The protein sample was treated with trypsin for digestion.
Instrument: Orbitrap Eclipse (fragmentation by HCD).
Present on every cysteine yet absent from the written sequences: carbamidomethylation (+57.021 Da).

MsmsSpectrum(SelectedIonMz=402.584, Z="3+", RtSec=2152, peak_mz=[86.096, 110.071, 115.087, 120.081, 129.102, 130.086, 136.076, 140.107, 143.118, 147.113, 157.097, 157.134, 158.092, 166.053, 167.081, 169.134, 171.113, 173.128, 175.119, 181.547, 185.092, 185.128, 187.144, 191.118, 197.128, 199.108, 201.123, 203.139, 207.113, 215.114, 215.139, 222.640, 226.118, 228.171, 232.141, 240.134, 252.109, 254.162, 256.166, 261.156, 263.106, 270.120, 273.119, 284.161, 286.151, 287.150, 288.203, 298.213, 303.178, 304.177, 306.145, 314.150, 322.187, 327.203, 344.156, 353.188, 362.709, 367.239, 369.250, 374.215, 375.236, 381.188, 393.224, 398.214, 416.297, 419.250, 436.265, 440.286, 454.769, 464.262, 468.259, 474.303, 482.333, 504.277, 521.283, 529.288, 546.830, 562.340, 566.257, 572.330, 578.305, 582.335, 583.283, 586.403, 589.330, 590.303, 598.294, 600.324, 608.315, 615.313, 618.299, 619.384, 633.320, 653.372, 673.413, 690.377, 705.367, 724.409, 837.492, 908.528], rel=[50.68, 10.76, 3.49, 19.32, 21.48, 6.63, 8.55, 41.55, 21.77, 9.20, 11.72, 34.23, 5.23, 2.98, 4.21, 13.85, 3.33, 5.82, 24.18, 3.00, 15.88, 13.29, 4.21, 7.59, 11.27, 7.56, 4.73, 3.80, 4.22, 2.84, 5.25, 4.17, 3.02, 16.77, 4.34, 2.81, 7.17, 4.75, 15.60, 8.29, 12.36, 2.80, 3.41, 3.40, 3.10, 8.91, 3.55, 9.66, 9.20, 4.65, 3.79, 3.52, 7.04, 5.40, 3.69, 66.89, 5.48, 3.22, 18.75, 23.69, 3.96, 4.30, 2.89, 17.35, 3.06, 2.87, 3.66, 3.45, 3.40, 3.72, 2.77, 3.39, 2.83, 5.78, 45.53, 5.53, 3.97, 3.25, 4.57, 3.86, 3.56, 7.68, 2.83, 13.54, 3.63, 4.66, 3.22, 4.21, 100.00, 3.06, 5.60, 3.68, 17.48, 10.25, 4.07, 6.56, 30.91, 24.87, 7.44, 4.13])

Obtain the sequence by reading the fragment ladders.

Charge 3+ and m/z 402.584 put the neutral mass of the precursor at 1204.730 Da.

y-ion ladder, read starting at the C-terminus, from H2O plus a proton (19.018):
y1 147.113: +128.095 = K
y2 261.156: +114.043 = N
y3 398.214: +137.058 = H
y? 582.335: +184.121 = possibly A + L/I
y? 653.372: +71.037 = A
y? 724.409: +71.037 = A
y? 837.492: +113.083 = L/I
y? 908.528: +71.036 = A
Subtract the last y ion from the whole peptide (MH+): 297.21 = a stretch that the mass alone does not identify

The b-ion series, read from the N-terminus, with a start of 1.007 (one proton):
b? 298.213: +297.206 = a stretch that the mass alone does not identify
b? 369.250: +71.037 = A
b? 482.333: +113.083 = L/I

The steps fix <gap 297.206>ALAA<gap 184.121>HNK, where a mass stands for residues that they leave open. L stands for leucine or isoleucine, which have the same mass.

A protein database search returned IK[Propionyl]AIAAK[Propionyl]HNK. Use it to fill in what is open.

IK[Propionyl] weighs 297.205, for the gap of 297.206.
K[Propionyl] weighs 184.121, for the gap of 184.121.
Its calculated mass is 1204.729 Da, and the precursor gives 1204.730.

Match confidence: probable
Marked peaks: 86.096 immonium L/I; 110.071 immonium H; 129.102 y1-H2O; 130.086 y1-NH3; 147.113 y1; 185.128 b3^2; 256.166 int. AIA; 261.156 y2; 298.213 b2; 327.203 int. AAK[Propionyl]; 362.709 y6^2; 369.250 b3; 381.188 y3-NH3; 393.224 int. AK[Propionyl]H; 398.214 y3; 419.250 y7^2; 440.286 int. K[Propionyl]AIA; 454.769 y8^2; 464.262 int. AAK[Propionyl]H; 482.333 b4; 546.830 y9^2; 582.335 y4; 653.372 y5; 724.409 y6; 837.492 y7; 908.528 y8